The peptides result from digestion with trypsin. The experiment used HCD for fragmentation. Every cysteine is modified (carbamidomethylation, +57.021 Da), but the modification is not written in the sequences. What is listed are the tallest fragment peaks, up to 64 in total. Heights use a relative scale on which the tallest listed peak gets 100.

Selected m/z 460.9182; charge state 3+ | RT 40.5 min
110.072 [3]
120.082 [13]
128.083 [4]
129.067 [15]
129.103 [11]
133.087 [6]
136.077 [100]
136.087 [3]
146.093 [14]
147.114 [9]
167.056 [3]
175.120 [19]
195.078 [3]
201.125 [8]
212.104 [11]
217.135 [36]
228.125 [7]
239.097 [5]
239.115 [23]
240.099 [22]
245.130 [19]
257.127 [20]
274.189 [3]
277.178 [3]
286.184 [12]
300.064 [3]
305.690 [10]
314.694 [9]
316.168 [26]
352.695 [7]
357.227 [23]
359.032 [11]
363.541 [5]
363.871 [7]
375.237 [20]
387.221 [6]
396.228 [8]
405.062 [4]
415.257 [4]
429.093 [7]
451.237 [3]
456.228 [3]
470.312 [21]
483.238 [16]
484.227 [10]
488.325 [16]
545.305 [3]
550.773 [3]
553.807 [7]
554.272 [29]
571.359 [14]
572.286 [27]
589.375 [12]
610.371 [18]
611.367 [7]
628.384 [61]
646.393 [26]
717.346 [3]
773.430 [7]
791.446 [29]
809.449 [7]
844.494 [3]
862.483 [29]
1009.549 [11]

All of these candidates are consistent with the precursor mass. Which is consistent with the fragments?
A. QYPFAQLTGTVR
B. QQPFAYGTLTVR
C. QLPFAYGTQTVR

B.

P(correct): 99%
Peak annotations:
136.077,Y immonium
628.384,y6-H2O
217.135,internal PF-CO
554.272,b5-H2O
791.446,y7-H2O
862.483,y8-H2O
572.286,b5
316.168,internal PFA
646.393,y6
239.115,b2-H2O
357.227,y3-H2O
240.099,b2-NH3
470.312,y4-H2O
257.127,b2
375.237,y3
175.120,y1
245.130,internal PF
488.325,y4
483.238,b4-H2O
571.359,y5-H2O
120.082,F immonium
589.375,y5
286.184,y5-H2O++
1009.549,y9-H2O
484.227,b4-NH3
314.694,y6-H2O++
201.125,internal TV
396.228,y7-H2O++
553.807,y10-H2O++
809.449,y7
415.257,internal TLTV
717.346,b6-H2O
274.189,y2